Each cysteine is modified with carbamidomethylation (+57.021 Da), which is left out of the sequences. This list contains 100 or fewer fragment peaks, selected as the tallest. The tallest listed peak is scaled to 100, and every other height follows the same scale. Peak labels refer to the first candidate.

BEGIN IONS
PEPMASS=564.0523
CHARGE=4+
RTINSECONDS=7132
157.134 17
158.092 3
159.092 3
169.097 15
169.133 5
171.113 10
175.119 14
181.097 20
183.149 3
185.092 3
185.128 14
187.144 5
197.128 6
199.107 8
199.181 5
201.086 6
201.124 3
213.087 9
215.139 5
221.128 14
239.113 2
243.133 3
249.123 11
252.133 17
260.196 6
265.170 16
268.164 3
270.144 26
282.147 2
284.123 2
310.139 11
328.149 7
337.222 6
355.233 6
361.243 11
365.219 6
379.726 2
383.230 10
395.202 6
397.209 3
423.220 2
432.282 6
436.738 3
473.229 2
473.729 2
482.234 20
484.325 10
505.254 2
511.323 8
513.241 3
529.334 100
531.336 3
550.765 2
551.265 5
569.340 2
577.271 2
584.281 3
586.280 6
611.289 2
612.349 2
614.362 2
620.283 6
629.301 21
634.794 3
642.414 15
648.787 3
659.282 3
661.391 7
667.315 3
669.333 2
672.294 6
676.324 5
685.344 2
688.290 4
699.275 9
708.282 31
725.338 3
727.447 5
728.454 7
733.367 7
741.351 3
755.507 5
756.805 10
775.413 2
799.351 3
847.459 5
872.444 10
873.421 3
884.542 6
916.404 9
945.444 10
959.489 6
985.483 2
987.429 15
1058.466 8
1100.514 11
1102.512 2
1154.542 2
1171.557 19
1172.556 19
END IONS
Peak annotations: 260.20 is y2, 361.24 is y3, 432.28 is y4, 529.33 is y5, 265.17 is y5++, 642.41 is y6, 755.51 is y7, 884.54 is y8, 185.13 is b2, 725.34 is b7, 985.48 is b9, 1100.51 is b10, 550.77 is b10++, 1171.56 is b11, 586.28 is b11++, 511.32 is y5-H2O, 577.27 is b11-H2O++, 676.32 is b13-H2O++, 157.13 is a2, 252.13 is internal APT-H2O, 270.14 is internal APT, 284.12 is internal DAP, 310.14 is internal PTE-H2O, 328.15 is internal PTE, 383.23 is internal IPAT, 397.21 is internal LDAP, 513.24 is internal HFLD, 1172.56 is b11 isotope
First choice: LASCGVHFLDAPTELIPATLK (near certain, 99%)
Chemical formula: C102H165N25O30S
Theoretical neutral mass: 2252.1875 Da
Error: -3.3 ppm
Explained intensity: 44%
Bond coverage: 12 of 20
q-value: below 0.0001
Protein: Putrescine-binding periplasmic protein (potF, Q5LMU3)
Residues: 164-184

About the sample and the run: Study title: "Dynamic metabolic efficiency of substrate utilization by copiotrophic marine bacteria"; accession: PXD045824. Species listed for the study: Alteromonas macleodii and Ruegeria pomeroyi DSS-3. Sample details: strain: DSS-3; material: cells; medium: acetate. Proteins were proteolysed with trypsin. The mass spectrometer was Orbitrap Fusion.